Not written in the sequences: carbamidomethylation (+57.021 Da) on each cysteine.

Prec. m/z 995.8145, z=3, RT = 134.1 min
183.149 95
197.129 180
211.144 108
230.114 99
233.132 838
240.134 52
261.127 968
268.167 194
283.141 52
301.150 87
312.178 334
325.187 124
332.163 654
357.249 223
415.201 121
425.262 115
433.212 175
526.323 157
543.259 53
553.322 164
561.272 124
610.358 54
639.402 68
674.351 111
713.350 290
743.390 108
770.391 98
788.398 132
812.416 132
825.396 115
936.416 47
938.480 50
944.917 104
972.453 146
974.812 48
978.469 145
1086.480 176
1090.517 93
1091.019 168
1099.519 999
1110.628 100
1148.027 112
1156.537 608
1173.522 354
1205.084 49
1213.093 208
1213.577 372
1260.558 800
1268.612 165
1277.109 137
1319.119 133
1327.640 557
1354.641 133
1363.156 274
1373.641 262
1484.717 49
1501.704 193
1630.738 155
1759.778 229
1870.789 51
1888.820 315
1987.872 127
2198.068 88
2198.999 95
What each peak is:
312.178 y2 +HR
425.262 y3 +I
553.322 y4 +Q
713.350 y5 +C
812.416 y6 +V
972.453 y7 +C
1086.480 y8 +N
1173.522 y9 +S
1260.558 y10 +S
1373.641 y11 +L
1501.704 y12 +Q
1630.738 y13 +E
1759.778 y14 +E
1888.820 y15 +E
944.917 y15^2+
1987.872 y16 +V
1099.519 y18^2+ +PL
1156.537 y19^2+ +N
1213.093 y20^2+ +L
1277.109 y21^2+ +Q
1327.640 y22^2+ +T
1363.156 y23^2+ +A
261.127 b2 +M(ox)L
332.163 b3 +A
433.212 b4 +T
561.272 b5 +Q
674.351 b6 +L
788.398 b7 +N
1484.717 b13
1870.789 y15-18
936.416 y15-17^2+
1090.517 y18-18^2+
1091.019 y18-17^2+
1148.027 y19-17^2+
1268.612 y21-17^2+
1319.119 y22-17^2+
1354.641 y23-17^2+
197.129 b2-64
268.167 b3-64
415.201 b4-18
543.259 b5-18
610.358 b6-64
770.391 b7-18
233.132 a2
183.149 int PL-28
211.144 int PL
230.114 int TQ
283.141 int ATQ-18
301.150 int ATQ
325.187 int LNP
Candidate peptides: {"M(ox)LATQLNPLVEEEQLSSNCVCQIHR": "99%"}
Modified residues: oxidation on M1 | Elemental formula: C123H205N37O43S3 | Mass error: +2.1 ppm | Share of listed intensity explained: 88% | Source protein: Replication protein A 70 kDa DNA-binding subunit (RPA1, P27694) | Protein's organism: Homo sapiens

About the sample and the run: The sample was taken from Homo sapiens. Sample details: material: cell lysate tryptic digest; method: 1D RP UHPLC-MS/MS, 240 min gradient. The fragmentation method was HCD.